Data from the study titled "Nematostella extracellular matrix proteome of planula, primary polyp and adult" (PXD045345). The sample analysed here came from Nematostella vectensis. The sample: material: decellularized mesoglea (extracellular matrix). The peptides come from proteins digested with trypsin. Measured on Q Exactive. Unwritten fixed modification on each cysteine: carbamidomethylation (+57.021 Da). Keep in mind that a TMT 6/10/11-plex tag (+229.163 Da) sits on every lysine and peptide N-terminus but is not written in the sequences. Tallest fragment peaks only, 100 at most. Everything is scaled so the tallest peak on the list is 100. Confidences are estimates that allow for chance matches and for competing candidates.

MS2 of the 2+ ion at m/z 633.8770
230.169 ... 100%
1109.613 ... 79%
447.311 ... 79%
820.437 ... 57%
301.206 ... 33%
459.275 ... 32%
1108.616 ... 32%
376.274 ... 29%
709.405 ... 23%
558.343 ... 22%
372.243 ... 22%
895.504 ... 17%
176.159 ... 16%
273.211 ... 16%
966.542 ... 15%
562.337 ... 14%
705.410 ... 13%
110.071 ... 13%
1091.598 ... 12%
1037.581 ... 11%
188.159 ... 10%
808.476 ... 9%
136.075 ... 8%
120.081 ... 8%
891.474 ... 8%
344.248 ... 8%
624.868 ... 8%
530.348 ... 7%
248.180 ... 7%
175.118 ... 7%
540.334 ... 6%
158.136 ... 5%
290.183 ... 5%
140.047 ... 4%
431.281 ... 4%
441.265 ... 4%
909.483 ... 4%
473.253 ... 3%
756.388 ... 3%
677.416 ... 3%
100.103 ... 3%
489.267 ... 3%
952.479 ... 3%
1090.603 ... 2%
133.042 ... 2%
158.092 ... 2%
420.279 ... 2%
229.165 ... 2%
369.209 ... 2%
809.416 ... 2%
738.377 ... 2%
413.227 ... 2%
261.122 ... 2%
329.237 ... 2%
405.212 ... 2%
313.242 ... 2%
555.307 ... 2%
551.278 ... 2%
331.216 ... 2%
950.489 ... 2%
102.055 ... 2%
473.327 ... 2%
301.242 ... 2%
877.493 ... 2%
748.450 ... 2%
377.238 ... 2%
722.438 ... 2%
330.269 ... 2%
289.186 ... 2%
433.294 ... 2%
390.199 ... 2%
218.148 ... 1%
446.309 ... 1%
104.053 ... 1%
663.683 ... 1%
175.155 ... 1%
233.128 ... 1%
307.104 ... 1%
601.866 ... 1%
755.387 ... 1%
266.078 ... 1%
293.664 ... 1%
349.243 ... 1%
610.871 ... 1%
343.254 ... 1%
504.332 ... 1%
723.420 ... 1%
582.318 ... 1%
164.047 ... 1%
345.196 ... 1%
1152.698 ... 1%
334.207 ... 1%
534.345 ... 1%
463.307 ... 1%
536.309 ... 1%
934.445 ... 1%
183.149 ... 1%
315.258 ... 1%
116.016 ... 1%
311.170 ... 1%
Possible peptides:
  AASVFDAK | 99%
Elemental formula: C52[13C]8H97N11[15N]2O16
Calculated mass: 1265.7385 Da
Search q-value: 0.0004
Protein: Vinculin (NEMVEDRAFT_v1g245872, A7SKI3)
Position in protein: 265-272
Order not fixed by the main ion series: none
What each peak is: {"376.274": "y1 +K", "447.311": "y2 +A", "562.337": "y3 +D", "709.405": "y4 +F", "808.476": "y5 +V", "895.504": "y6 +S", "966.542": "y7 +A", "301.206": "b1 +A", "372.243": "b2 +A", "459.275": "b3 +S", "558.343": "b4 +V", "705.410": "b5 +F", "820.437": "b6 +D", "891.474": "b7 +A", "877.493": "y6-H2O", "441.265": "b3-H2O", "540.334": "b4-H2O", "273.211": "a1", "344.248": "a2", "431.281": "a3", "530.348": "a4", "677.416": "a5", "624.868": "prec-H2O++", "405.212": "int. ASVF", "120.081": "imm. F", "230.169": "cleaved tag"}